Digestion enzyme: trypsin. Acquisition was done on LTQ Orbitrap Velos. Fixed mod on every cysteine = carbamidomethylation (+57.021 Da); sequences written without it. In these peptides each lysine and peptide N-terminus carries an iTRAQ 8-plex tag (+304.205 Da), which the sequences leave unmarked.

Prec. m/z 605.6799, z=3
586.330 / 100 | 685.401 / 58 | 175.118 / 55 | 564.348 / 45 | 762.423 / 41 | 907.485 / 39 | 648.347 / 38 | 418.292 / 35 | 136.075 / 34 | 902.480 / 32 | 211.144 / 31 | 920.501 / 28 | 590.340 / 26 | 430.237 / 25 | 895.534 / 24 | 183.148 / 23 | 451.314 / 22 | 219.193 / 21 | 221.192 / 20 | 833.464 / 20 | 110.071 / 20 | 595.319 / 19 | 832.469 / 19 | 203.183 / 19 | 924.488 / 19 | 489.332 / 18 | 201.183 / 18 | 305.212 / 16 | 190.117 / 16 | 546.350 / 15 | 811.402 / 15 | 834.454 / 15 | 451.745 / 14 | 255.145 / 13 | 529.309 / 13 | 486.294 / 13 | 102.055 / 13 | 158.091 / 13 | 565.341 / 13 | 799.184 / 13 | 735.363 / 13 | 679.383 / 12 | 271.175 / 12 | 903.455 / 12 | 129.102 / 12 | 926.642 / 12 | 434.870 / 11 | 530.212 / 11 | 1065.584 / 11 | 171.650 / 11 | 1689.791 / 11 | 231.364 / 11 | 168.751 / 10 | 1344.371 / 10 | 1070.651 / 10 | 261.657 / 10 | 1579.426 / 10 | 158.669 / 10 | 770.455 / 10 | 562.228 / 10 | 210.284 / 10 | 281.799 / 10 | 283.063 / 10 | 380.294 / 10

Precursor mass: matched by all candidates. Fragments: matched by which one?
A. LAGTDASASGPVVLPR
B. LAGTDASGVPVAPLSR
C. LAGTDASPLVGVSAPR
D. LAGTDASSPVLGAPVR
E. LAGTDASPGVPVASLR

Candidate C. Matched fragment ions of the b and y series: 8 for A, 8 for B, 12 for C, 8 for D and 8 for E.

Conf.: high
Peak annotations: y1-NH3 (158.091), y1 (175.118), y2-NH3 (255.145), tag ion (305.212), b1 (418.292), y4 (430.237), b2 (489.332), y5 (529.309), b3 (546.350), y6 (586.330), y7 (685.401), b5 (762.423), b6 (833.464), y9 (895.534), b7-H2O (902.480), b7 (920.501)